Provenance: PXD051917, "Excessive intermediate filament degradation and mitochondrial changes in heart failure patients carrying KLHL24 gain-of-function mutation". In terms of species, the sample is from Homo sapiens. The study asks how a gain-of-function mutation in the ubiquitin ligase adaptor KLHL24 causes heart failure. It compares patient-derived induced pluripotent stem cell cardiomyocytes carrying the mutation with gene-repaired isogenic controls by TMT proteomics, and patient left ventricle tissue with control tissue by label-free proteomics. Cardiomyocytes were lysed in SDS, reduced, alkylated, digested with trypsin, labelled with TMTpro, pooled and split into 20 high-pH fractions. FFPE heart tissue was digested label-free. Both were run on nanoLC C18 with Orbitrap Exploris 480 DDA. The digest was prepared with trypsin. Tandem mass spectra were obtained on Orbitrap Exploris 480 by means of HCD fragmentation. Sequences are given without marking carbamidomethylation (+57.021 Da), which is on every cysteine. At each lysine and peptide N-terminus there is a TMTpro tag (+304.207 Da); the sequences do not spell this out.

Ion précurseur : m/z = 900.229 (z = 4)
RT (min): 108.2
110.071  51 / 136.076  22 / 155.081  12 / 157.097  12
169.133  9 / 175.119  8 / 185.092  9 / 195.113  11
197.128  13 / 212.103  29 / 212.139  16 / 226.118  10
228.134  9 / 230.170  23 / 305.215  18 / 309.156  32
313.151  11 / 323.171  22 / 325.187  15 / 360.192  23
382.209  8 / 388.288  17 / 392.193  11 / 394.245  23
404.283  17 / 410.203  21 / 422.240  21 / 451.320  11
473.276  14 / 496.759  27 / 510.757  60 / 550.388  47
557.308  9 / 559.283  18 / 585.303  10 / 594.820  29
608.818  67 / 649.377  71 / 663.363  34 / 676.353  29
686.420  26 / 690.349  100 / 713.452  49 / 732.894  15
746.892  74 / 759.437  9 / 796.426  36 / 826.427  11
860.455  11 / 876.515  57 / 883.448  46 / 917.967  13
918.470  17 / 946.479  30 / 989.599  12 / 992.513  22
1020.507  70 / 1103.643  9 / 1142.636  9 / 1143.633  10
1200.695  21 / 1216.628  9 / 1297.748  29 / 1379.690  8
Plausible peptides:
1. VSGDYGHPVYIVQDGPPQSPPNIYYKV | 99%
Chemical formula: C155[13C]14H251N35[15N]4O47
Backbone bonds with an ion: 20 of 26
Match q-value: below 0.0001
Protein's organism: Homo sapiens
Neutral mass: 3596.887 Da
Residues the ladder does not order: S2-D4, P16-S19, K26-V27
Fragment ions: y2 +KV = 550.388, y3 +Y = 713.452, y4 +Y = 876.515, y5 +I = 989.599, y6 +N = 1103.643, y7 +P = 1200.695, y8 +P = 1297.748, y8^2 = 649.377, b1 +V = 404.283, b4 +SGD = 663.363, b5 +Y = 826.427, b6 +G = 883.448, b7 +H = 1020.507, b7^2 = 510.757, b8^2 +P = 559.283, b9 +V = 1216.628, b9^2 = 608.818, b10 +Y = 1379.690, b10^2 = 690.349, b11^2 +I = 746.892, b12^2 +V = 796.426, b13^2 +Q = 860.455, b14^2 +D = 917.967, b15^2 +G = 946.479, a7 = 992.513, internal-GP = 155.081, internal-SP-28 = 157.097, internal-PV-28 = 169.133, internal-SP = 185.092, internal-PP = 195.113, internal-PV = 197.128, internal-PN = 212.103, internal-PQ = 226.118, internal-VQ = 228.134, internal-PPN = 309.156, internal-PQS = 313.151, internal-PPQ = 323.171, internal-PNI = 325.187, internal-PVY = 360.192, internal-PPQS = 410.203, internal-PPNI = 422.240, internal-PVYI = 473.276, internal-PPNIY = 585.303, internal-YYK = 759.437, H immonium = 110.071, Y immonium = 136.076, intact tag = 305.215, b14^2 13C = 918.470